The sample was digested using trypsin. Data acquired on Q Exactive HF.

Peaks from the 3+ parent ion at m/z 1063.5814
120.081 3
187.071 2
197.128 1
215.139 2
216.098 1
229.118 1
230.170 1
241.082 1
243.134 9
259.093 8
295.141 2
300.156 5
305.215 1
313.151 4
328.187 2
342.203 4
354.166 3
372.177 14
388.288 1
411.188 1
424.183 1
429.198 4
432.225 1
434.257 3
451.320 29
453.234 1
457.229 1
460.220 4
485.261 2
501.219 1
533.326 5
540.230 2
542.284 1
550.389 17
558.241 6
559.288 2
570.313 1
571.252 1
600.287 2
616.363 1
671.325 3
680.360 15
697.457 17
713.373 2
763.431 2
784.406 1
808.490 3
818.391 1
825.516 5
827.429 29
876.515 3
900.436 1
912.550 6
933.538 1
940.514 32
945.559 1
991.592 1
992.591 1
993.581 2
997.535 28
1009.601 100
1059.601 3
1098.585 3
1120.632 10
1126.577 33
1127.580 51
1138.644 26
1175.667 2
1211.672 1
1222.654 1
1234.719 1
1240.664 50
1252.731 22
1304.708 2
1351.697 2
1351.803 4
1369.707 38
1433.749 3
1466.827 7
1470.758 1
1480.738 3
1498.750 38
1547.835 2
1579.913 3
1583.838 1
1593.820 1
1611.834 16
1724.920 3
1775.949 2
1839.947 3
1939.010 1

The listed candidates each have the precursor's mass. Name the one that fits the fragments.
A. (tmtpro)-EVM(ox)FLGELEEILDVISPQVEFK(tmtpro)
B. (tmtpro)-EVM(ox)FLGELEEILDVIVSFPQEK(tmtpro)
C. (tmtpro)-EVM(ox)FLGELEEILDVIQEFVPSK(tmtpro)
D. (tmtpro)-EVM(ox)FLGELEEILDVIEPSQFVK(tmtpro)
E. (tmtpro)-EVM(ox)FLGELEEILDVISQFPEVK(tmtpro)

D, peptide (tmtpro)-EVM(ox)FLGELEEILDVIEPSQFVK(tmtpro). Series b and y, matched ions: 9 for A, 9 for B, 9 for C, 14 for D and 10 for E.

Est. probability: 0.99
Fragment assignments: y6 = 1009.60; b7 = 1126.58; b5 = 940.51; b4 = 827.43; y1 = 451.32; b6 = 997.54; y7 = 1138.64; y3 = 697.46; y2 = 550.39; b3 = 680.36; int. ELE = 372.18; y7-H2O = 1120.63; int. EL = 243.13; int. EE = 259.09; y5 = 912.55; int. LGE = 300.16; y4 = 825.52; b2 = 533.33; int. GELE = 429.20; int. ILD = 342.20; int. PSQF = 460.22; int. PSQ = 313.15; b5-CH4SO = 876.52; immonium F = 120.08; a7 = 1098.59; b1 = 434.26; b10-CH4SO = 1433.75; y4-NH3 = 808.49; int. ELE-H2O = 354.17; int. PSQ-H2O = 295.14; b8-CH4SO = 1175.67; b9-CH4SO = 1304.71; int. EL-CO = 215.14; int. LDV = 328.19; int. PSQFV = 559.29; int. GE = 187.07; b4-CH4SO = 763.43; int. LEEI = 485.26; y6-H2O 13C = 992.59; int. LD = 229.12; int. EE-H2O = 241.08; b6-CH4SO = 933.54; tag ion = 305.22; int. SQ = 216.10; int. ELEE = 501.22; y6-H2O = 991.59; int. DVIE = 457.23; b3-CH4SO = 616.36